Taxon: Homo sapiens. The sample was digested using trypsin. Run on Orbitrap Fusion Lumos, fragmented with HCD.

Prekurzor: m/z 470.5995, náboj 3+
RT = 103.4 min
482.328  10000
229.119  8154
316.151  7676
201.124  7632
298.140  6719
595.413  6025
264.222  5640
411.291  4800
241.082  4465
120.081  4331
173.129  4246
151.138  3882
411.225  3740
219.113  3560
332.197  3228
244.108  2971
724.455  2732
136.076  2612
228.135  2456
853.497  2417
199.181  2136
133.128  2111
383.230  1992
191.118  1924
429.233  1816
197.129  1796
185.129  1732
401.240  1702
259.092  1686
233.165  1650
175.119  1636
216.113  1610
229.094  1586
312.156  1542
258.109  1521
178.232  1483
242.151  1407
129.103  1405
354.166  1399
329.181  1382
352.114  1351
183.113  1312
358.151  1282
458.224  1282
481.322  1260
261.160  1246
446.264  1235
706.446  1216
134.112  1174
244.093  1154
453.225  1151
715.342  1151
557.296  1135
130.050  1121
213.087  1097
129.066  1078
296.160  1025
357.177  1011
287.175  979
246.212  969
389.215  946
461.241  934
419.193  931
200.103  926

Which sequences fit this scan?
VESLQEEIAFLK(+4.03), 99%

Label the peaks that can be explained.
y1 +K(+4.03) at 151.138 | y2 +L at 264.222 | y3 +F at 411.291 | y4 +A at 482.328 | y5 +I at 595.413 | y6 +E at 724.455 | y7 +E at 853.497 | b2 +VE at 229.119 | b3 +S at 316.151 | b4 +L at 429.233 | b5 +Q at 557.296 | y1-H2O at 133.128 | y1-NH3 at 134.112 | y2-H2O at 246.212 | y6-H2O at 706.446 | b3-H2O at 298.140 | b4-H2O at 411.225 | a2 at 201.124 | a4 at 401.240 | internal IA at 185.129 | internal AF-CO at 191.118 | internal AF at 219.113 | internal FL-CO at 233.165 | internal EE-H2O at 241.082 | internal LQ at 242.151 | internal QE at 258.109 | internal EE at 259.092 | internal FL at 261.160 | internal SLQ at 329.181 | internal IAF at 332.197 | internal ESLQ at 458.224 | internal EIAF at 461.241 | imm. F at 120.081

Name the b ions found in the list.
b2, b3, b4 and b5.